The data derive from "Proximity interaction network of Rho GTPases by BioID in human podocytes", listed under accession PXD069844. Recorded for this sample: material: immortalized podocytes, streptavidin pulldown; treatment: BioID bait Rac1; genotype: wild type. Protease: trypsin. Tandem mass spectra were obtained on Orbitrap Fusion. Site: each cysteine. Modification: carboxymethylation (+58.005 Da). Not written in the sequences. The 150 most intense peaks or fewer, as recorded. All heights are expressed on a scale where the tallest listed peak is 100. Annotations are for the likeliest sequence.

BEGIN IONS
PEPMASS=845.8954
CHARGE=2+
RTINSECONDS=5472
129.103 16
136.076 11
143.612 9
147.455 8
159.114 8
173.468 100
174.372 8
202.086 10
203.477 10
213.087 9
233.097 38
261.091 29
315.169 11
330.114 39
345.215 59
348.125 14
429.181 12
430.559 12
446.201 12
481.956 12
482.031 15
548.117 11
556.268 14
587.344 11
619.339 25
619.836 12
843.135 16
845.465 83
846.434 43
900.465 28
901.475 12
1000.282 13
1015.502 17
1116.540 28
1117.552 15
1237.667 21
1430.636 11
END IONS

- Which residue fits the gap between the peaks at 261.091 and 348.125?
  Delta = 87.034; match: serine (S) (residue mass 87.032).

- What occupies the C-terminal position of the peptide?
  The residue is lysine (K).

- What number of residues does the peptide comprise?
  It has 15 residues.

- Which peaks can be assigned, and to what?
  345.22: y3 +PTK, 587.34: y5 +EI, 900.47: y8 +PTD, 1015.50: y9 +D, 1116.54: y10 +T, 261.09: b2 +CV, 348.13: b3 +S, 129.10: y1-H2O, 330.11: b3-H2O, 429.18: b4-H2O, 233.10: a2, 213.09: int DP, 315.17: int SVQ, 556.27: int PTDEI, 901.48: y8 isotope, 1117.55: y10 isotope

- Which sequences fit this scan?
  CVSVQTDPTDEIPTK (99%)

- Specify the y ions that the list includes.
  y3, y5, y8, y9 and y10.